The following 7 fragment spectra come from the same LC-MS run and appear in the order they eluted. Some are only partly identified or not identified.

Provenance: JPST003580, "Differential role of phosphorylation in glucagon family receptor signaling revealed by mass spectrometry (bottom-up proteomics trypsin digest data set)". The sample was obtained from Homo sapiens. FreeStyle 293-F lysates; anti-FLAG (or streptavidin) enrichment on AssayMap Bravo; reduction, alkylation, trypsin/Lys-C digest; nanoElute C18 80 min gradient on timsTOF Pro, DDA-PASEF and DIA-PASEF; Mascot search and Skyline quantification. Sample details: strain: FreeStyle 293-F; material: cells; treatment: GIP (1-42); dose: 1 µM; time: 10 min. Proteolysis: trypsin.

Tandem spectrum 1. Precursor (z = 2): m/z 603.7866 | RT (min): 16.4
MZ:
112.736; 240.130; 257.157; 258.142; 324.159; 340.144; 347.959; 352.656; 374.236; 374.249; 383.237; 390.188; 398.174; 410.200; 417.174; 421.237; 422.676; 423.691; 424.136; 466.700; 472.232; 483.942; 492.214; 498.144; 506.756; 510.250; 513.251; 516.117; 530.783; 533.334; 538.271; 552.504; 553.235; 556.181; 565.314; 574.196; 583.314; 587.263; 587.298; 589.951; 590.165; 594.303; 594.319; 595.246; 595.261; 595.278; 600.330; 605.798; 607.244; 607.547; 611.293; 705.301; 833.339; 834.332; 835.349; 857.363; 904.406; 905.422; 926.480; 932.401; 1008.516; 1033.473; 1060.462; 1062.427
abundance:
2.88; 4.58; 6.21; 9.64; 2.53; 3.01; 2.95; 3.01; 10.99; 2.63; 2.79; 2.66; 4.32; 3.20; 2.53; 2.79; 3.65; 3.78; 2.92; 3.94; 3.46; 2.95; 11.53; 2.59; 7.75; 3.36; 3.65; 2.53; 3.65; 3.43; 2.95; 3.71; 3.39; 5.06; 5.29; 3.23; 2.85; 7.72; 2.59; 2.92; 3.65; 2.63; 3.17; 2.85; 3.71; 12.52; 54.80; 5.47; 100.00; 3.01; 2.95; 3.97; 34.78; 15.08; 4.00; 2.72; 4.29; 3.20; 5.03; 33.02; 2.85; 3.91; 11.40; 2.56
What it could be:
- (+57.02)-RYDDPEVQK, possible
- RYD(+57.02)DPEVQK, unlikely
The site of the modification is ambiguous.
Labelled peaks under the best match: y3 at 374.236; y5 at 600.330; b3 at 492.214; b4 at 607.244; b5^2 at 352.656; b6 at 833.339; b6^2 at 417.174; b7 at 932.401; b7^2 at 466.700; b8 at 1060.462; y2-18 at 257.157; y2-17 at 258.142; y5-17 at 583.314; a7 at 904.406; parent-17^2 at 595.278

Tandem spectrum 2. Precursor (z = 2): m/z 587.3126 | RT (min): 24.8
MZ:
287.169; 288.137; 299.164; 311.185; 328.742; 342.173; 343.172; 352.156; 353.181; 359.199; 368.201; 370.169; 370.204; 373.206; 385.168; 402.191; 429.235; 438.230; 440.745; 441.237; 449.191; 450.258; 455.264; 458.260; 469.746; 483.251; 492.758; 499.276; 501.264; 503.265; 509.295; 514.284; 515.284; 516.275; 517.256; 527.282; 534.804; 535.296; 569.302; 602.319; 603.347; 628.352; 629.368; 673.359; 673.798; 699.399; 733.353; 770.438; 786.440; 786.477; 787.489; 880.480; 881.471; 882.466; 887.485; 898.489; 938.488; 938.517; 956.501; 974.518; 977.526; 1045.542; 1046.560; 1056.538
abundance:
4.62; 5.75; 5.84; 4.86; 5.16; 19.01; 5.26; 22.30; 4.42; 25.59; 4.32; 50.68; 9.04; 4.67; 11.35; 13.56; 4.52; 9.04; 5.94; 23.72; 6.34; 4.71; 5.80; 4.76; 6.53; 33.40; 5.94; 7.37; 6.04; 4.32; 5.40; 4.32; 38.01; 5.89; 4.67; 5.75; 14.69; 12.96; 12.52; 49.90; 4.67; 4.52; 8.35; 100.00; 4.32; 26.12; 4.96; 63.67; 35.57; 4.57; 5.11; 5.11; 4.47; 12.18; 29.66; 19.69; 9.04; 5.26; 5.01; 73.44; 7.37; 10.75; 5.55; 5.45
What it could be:
- AQSTIRQLQE, confident
Calculated mass: 1172.6149 Da
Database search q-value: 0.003
Taxon: Homo sapiens
Labelled peaks: y4 at 517.256; y5 at 673.359; y6 at 786.440; y7 at 887.485; y8 at 974.518; b5 at 501.264; y8-18 at 956.501; b4-18 at 370.169; b5-18 at 483.251; b8-17 at 881.471; b8-18^2 at 440.745; b8-17^2 at 441.237; QLQ internal at 370.204

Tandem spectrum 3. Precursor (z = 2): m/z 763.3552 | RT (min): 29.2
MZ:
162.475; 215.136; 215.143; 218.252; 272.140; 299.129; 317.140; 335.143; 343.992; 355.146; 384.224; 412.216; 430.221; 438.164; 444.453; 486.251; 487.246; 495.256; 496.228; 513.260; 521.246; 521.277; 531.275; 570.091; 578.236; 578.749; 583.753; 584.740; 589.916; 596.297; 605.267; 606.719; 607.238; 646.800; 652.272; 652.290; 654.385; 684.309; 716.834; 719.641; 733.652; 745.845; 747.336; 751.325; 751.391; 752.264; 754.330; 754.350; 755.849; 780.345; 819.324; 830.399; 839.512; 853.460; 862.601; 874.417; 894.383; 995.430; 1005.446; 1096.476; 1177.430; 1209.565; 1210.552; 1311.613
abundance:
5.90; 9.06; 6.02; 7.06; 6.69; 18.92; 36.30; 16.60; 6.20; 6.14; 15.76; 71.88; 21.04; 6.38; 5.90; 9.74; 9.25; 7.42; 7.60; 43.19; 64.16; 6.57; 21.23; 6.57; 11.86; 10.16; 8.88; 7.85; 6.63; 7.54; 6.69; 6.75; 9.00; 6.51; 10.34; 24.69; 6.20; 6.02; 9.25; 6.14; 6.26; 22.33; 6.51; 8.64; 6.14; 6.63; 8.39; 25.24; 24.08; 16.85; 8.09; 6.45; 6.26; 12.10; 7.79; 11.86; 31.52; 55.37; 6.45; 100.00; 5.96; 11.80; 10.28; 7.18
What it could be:
- (+57.02)-TGTLTTNQMSVC(+57.02)R, likely
Labelled peaks: y2 at 335.143; y4 at 521.246; y5 at 652.290; y6 at 780.345; y7 at 894.383; y8 at 995.430; y9 at 1096.476; y10 at 1209.565; y12^2 at 684.309; b3 at 317.140; b4 at 430.221; b5 at 531.275; b8 at 874.417; b9 at 1005.446; y11-18^2 at 646.800; b3-18 at 299.129; b4-18 at 412.216; b5-18 at 513.260; parent-18^2 at 754.350; TL internal at 215.136

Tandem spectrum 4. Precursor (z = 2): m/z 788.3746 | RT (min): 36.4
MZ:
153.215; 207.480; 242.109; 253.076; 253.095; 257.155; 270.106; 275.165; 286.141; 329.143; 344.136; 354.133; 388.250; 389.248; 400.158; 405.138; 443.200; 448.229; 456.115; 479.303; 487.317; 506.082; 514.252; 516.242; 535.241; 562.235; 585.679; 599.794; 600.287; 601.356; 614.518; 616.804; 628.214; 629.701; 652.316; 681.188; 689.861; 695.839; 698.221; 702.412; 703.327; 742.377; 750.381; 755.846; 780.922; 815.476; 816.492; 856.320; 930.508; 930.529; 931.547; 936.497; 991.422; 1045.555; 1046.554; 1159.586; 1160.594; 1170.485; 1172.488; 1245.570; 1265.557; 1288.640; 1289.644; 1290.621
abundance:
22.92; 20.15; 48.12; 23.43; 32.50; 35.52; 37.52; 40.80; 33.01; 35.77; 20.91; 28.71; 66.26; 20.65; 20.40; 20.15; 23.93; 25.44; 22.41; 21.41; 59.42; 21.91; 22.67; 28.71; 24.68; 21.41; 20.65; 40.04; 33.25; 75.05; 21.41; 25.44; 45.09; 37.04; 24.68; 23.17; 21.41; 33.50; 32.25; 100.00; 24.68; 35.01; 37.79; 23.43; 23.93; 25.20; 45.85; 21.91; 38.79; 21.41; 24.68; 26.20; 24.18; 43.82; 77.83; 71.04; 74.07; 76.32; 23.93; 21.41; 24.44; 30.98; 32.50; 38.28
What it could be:
- (+57.02)-ETENDDLTNVIQK, likely
- E(+57.02)TENDDLTNVIQK, unlikely
The site of the modification is ambiguous.
Labelled peaks under the best match: y2 at 275.165; y3 at 388.250; y4 at 487.317; y5 at 601.356; y6 at 702.412; y8 at 930.529; y9 at 1045.555; y10 at 1159.586; y11 at 1288.640; b2-18 at 270.106; b5-18 at 628.214; b7-18 at 856.320; b10-18 at 1170.485; y10 iso1 at 1160.594; y11 iso1 at 1289.644

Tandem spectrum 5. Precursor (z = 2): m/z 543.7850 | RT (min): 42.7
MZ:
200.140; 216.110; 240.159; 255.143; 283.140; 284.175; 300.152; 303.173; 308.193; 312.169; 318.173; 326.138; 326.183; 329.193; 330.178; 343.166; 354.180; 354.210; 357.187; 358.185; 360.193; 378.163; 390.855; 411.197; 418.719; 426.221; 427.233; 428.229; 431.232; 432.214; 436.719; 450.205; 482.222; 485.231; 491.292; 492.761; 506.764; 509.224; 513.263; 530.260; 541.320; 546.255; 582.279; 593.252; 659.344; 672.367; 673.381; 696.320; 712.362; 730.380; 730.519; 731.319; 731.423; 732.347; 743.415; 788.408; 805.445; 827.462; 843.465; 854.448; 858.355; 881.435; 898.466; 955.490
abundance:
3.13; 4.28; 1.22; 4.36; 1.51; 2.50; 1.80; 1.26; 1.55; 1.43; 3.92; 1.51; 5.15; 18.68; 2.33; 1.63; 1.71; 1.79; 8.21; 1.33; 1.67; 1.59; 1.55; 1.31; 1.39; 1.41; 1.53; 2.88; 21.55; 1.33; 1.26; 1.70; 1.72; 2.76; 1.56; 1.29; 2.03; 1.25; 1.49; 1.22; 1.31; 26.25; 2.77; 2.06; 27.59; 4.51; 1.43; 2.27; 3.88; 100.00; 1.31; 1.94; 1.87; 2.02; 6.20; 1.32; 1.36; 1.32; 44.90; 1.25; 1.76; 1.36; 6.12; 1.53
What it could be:
- (+57.02)-WLAIDANAR, probable
Calculated mass: 1085.5618 Da
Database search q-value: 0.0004
Taxon: Homo sapiens
Labelled peaks: y3 at 360.193; y4 at 431.232; y5 at 546.255; y6 at 659.344; y6^2 at 330.178; y7 at 730.380; y8 at 843.465; b2 at 357.187; b3 at 428.229; b4 at 541.320; y3-17 at 343.166; y7-18 at 712.362; a1 at 216.110; a2 at 329.193; AID internal at 300.152

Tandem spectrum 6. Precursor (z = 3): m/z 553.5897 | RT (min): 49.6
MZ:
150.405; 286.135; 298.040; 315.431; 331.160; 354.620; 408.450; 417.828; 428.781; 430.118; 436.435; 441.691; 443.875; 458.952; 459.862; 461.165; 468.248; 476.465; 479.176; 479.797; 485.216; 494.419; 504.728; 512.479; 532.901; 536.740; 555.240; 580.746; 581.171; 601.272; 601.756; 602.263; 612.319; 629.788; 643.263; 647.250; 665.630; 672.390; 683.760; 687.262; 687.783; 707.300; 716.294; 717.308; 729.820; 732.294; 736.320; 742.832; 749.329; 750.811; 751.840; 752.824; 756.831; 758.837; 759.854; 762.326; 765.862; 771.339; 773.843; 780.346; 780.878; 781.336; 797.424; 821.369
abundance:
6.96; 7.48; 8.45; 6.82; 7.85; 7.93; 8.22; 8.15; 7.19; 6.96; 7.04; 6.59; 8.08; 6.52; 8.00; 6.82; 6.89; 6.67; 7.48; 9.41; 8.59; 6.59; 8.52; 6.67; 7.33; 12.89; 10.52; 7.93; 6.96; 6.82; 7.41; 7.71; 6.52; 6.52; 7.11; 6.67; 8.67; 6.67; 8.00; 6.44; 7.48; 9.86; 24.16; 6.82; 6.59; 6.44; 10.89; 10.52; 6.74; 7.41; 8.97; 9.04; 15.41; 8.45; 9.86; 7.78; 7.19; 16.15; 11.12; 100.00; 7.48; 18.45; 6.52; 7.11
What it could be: not identified

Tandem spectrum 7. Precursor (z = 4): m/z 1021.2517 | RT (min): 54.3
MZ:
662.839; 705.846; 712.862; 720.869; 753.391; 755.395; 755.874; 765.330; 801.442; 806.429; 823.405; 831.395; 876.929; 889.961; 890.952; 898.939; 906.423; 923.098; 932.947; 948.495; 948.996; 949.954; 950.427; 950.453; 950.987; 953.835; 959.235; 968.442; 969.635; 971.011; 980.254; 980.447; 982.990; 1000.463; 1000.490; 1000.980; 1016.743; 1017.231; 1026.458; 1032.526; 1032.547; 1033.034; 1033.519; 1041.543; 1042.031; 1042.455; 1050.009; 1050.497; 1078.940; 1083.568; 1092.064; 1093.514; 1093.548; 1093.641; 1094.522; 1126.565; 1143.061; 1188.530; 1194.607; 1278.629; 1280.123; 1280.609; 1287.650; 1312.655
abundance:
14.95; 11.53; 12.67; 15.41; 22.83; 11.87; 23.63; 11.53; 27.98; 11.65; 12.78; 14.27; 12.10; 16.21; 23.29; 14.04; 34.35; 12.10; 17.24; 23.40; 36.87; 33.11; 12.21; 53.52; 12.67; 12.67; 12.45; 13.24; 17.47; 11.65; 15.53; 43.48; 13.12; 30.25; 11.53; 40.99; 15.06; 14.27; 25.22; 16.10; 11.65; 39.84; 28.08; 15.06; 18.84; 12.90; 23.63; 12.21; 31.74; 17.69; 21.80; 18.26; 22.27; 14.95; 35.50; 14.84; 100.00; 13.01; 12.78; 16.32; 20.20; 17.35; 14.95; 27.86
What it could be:
- TFPSVRQSSGLYSLSSVVSVTSSSQPVTC(+57.02)NVAHPATNTK picked at isotope +1, unlikely
- TFPSVRQSSGLYSLSSVVSVTSSSQPVTC(+57.02)NVAHPATN(+0.98)TK, unlikely
- TFPSVRQSSGLYSLSSVVSVTSSSQPVTC(+57.02)N(+0.98)VAHPATNTK, unlikely
Labelled peaks under the best match: y17^2 at 906.423; y18^2 at 949.954; y19^2 at 1000.490; y20^2 at 1050.009; y21^2 at 1093.514; y22^2 at 1143.061; b13^2 at 705.846; b18^2 at 948.495; b20^2 at 1041.543; b21^2 at 1092.064; b37^3 at 1278.629; b14-18^2 at 753.391; b17-18^2 at 889.961; b19-18^2 at 982.990; b20-18^2 at 1032.547; b20-17^2 at 1033.034; b21-17^2 at 1083.568; b22-18^2 at 1126.565; parent-17^4 at 1016.743; b18^2 iso1 at 948.996; y18^2 iso1 at 950.453